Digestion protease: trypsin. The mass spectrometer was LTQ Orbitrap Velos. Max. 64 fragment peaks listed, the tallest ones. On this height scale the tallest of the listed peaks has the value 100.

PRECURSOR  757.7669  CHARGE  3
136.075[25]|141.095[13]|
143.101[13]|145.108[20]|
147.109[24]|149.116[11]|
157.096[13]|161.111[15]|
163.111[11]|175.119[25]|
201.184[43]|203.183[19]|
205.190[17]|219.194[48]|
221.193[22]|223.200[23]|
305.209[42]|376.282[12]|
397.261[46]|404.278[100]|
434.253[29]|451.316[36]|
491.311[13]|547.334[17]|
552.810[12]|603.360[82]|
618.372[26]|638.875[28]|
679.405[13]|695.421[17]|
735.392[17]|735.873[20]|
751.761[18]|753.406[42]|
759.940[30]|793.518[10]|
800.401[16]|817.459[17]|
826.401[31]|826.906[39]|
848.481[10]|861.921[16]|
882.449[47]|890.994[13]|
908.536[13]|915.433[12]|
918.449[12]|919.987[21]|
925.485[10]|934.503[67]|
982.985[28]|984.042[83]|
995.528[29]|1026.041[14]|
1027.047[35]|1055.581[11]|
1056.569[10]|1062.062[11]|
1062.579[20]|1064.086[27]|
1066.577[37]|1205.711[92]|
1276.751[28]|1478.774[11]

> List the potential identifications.
1) (itraq8)-VSFDELAPSLDSVRK(itraq8) (prob. 0.99)

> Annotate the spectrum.
| m/z | ion |
|---|---|
| 451.316 | y1 |
| 793.518 | y4 |
| 397.261 | y4^2+ |
| 908.536 | y5 |
| 1205.711 | y8 |
| 603.360 | y8^2+ |
| 1276.751 | y9 |
| 638.875 | y9^2+ |
| 695.421 | y10^2+ |
| 759.940 | y11^2+ |
| 817.459 | y12^2+ |
| 890.994 | y13^2+ |
| 934.503 | y14^2+ |
| 404.278 | b1 |
| 491.311 | b2 |
| 753.406 | b4 |
| 882.449 | b5 |
| 995.528 | b6 |
| 1066.577 | b7 |
| 1478.774 | b11 |
| 735.392 | b4-18 |
| 376.282 | a1 |
| 751.761 | precursor-18^3+ |
| 305.209 | tag ion |

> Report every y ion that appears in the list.
y1, y4, y5, y8, y9, y10, y11, y12, y13 and y14.

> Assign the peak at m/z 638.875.
The peak at m/z 638.875 comes from y9^2+, that is, the last 9 residues (APSLDSVRK), charge 2+.